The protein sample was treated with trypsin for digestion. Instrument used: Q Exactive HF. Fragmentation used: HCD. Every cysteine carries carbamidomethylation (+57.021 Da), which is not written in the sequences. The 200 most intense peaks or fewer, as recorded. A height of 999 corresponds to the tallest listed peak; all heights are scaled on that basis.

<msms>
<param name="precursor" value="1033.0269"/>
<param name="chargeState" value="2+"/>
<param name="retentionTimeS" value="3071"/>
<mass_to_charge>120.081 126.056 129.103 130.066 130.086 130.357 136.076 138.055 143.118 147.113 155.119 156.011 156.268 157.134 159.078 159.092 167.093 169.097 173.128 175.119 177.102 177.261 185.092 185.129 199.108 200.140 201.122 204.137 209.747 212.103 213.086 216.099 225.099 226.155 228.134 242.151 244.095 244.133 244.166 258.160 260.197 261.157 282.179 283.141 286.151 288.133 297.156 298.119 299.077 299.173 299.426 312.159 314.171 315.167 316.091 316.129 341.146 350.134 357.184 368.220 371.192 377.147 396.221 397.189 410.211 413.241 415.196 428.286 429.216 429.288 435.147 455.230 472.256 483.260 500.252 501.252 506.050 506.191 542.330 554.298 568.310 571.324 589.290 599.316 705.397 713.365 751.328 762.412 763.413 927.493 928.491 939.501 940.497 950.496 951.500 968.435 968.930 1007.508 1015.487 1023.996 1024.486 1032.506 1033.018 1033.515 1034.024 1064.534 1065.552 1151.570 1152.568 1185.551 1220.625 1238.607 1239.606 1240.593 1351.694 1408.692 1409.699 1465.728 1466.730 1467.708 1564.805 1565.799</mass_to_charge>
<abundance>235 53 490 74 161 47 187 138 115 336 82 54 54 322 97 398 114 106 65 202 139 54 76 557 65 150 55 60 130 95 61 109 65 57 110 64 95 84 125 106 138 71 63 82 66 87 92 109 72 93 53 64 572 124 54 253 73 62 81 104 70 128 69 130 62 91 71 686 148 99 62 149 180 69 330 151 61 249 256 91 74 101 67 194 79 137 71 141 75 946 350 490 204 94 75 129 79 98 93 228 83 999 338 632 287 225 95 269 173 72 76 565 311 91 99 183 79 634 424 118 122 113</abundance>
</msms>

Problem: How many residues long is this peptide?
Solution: Peptide length = 20 residues.

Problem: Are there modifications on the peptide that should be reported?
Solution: The answer is no.

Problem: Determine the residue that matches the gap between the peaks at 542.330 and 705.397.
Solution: The spacing of 163.067 matches tyrosine (Y), whose residue mass is 163.063.

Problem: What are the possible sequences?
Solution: {"LEWLGDISSGGSTGYNPALK": "fairly confident"}

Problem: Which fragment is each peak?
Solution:
129.103 → y1-H2O
130.086 → y1-NH3
136.076 → Y immonium
147.113 → y1
159.092 → W immonium
260.197 → y2
282.179 → int PAL
283.141 → int NPA
428.286 → y4
429.216 → b3
429.288 → y4 M+1
542.330 → y5
571.324 → a5
599.316 → b5
705.397 → y6
762.412 → y7
763.413 → y7 M+1
950.496 → y9
951.500 → y9 M+1
1007.508 → y10
1023.996 → prec-H2O++
1033.018 → prec++
1033.515 → prec++ M+1
1034.024 → prec++ M+2
1064.534 → y11
1151.570 → y12
1152.568 → y12 M+1
1238.607 → y13
1239.606 → y13 M+1
1351.694 → y14

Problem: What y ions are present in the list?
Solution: y1, y2, y4, y5, y6, y7, y9, y10, y11, y12, y13 and y14.

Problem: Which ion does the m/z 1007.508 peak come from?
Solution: The ion y10 accounts for m/z 1007.508: the last 10 residues (GSTGYNPALK), charge 1+.

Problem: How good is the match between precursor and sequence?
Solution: Since the calculated m/z is 1033.0155, the error works out to +11.1 ppm.